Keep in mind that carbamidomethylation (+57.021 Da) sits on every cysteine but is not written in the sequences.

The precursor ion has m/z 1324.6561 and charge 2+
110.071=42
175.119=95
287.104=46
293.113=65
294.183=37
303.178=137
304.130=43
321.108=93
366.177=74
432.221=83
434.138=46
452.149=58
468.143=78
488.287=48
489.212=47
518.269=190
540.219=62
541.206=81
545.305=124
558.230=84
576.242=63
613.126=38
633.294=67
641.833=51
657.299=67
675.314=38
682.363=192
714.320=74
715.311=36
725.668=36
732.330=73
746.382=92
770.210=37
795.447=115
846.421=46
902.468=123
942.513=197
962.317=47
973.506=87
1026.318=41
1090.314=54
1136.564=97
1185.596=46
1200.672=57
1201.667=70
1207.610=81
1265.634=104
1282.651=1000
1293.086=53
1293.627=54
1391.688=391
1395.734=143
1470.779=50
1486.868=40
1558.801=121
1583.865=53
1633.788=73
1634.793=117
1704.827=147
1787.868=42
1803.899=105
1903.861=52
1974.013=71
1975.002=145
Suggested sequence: (ac)-FNGQSVGIVANQPSAYAGVLDANASR
Reliability: 65%
Other possibilities: other (35%)
Precursor neutral mass: 2647.298 Da
Fragment annotation: y1 = 175.119, y5 = 518.269, y6 = 633.294, y7 = 746.382, y9 = 902.468, y10 = 973.506, y11 = 1136.564, y12 = 1207.610, y14 = 1391.688, y16 = 1633.788, y17 = 1704.827, y20 = 1974.013, b2 = 304.130, b4 = 489.212, b5 = 576.242, b6 = 675.314, b7 = 732.330, b2-NH3 = 287.104, b5-H2O = 558.230, b6-H2O = 657.299, b7-H2O = 714.320, b7-NH3 = 715.311, y16 iso1 = 1634.793, y20 iso1 = 1975.002

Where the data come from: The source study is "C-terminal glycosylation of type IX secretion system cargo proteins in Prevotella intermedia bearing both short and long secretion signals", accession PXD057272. Material from Prevotella intermedia ATCC 25611 = DSM 20706 was analysed. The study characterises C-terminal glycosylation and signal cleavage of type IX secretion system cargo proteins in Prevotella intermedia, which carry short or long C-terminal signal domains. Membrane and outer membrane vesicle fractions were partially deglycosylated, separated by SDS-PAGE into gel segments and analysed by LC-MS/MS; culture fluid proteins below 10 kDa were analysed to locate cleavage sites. The sample: strain: ATCC 25611; medium: brain-heart infusion and tryptic soy broth with hemin, vitamin K and cysteine; time: 24 h growth. Enzyme used for proteolysis: trypsin. Measured on Orbitrap Fusion Lumos.